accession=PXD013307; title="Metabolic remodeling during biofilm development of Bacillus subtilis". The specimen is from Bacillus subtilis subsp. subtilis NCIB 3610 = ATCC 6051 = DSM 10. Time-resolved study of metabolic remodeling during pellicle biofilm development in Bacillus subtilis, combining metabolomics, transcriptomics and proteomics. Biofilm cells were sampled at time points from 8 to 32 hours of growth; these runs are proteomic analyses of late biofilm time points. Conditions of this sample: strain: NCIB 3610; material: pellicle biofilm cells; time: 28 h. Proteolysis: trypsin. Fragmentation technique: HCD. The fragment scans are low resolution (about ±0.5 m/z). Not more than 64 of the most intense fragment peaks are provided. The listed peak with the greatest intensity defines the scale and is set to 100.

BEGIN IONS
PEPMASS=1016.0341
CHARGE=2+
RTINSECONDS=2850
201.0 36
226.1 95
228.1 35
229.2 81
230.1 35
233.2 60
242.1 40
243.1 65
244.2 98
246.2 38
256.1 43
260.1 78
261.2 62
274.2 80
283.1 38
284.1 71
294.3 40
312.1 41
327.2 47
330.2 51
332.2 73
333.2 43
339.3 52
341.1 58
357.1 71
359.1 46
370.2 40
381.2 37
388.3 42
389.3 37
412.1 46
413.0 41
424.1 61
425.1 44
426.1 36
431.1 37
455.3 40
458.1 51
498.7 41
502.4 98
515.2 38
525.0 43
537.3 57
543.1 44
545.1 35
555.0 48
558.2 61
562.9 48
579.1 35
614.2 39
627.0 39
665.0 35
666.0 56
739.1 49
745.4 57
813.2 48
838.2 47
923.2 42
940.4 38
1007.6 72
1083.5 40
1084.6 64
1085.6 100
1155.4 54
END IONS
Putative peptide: LDKPTPYYLQFYNQLK (0.99)
Mass error: +1.1 ppm; Intensity explained: 16%; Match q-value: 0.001; Protein match: Uncharacterized HTH-type transcriptional regulator YdhC (ydhC, O05494); Protein positions: 6-21; Precursor neutral mass: 2030.054 Da
Explained peaks: 502.4 -> y4, 229.2 -> b2, 260.1 -> y2, 357.1 -> b3, 739.1 -> y11++, 838.2 -> y13++, 388.3 -> y3, 940.4 -> y7, 201.0 -> a2